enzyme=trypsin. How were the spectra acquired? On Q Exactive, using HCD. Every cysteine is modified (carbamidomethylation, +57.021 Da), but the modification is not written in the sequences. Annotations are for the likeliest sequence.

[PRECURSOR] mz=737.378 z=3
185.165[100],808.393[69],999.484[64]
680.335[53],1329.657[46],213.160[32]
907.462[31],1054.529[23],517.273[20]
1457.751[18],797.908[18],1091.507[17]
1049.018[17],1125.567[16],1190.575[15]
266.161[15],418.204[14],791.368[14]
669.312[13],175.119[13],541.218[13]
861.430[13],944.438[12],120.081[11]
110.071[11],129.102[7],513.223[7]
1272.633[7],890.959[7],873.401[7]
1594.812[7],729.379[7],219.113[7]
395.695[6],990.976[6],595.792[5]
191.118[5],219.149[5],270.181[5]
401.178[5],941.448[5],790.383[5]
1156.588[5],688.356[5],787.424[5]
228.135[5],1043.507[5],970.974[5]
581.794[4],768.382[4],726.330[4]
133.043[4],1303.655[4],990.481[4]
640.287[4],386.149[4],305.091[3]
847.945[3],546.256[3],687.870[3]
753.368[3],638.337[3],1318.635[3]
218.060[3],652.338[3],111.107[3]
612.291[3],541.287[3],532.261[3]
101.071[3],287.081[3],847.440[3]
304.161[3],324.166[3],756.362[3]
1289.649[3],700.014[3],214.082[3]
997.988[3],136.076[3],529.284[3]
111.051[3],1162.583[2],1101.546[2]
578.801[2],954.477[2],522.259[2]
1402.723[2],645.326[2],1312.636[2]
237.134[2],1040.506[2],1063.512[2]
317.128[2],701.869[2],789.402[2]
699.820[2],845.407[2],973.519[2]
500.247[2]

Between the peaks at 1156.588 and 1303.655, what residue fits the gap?
Peak-to-peak difference 147.067; matches phenylalanine (F), residue mass 147.068.

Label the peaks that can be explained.
ion	m/z
y1	175.12
y2	304.16
y3	418.20
y4	517.27
y5	680.34
y6	808.39
y7	907.46
y8	1054.53
y9	1125.57
y10	1272.63
y11	1329.66
y12	1457.75
y12^2+	729.38
y13	1594.81
y13^2+	797.91
y15^2+	890.96
y16^2+	970.97
y17^2+	999.48
y18^2+	1049.02
b2	213.16
b3	270.18
b7	753.37
b11	1156.59
b11^2+	578.80
b12	1303.66
b12^2+	652.34
b13	1402.72
b13^2+	701.87
y3-NH3	401.18
y4-NH3	500.25
y6-H2O	790.38
y6-NH3	791.37
y6-H2O^2+	395.70
y11-NH3	1312.64
y13-NH3^2+	789.40
y17-H2O^2+	990.48
y17-NH3^2+	990.98
y18-NH3^2+	1040.51
a2	185.17
internal-FA-CO	191.12
internal-GC	218.06
internal-FA	219.11
internal-VQ	228.14
internal-VH	237.13
internal-HK	266.16
internal-GCS-H2O	287.08
internal-GCS	305.09
internal-VGC	317.13
internal-SVH	324.17
Imm-Q	101.07
Imm-H	110.07
Imm-F	120.08
Imm-C(cam)	133.04
Imm-Y	136.08

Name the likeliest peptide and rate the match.
IVGCSVHKGFAFVQYVNER
Estimated probability: 99%
Could also be: none

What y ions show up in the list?
y1, y2, y3, y4, y5, y6, y7, y8, y9, y10, y11, y12, y13, y15, y16, y17 and y18.

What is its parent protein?
Heterogeneous nuclear ribonucleoproteins C1/C2 (HNRNPC, P07910), residues 43 to 61.

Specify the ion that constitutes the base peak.
Ion a2 is the peak at m/z 185.165: the first 2 residues (IV), charge 1+, minus CO.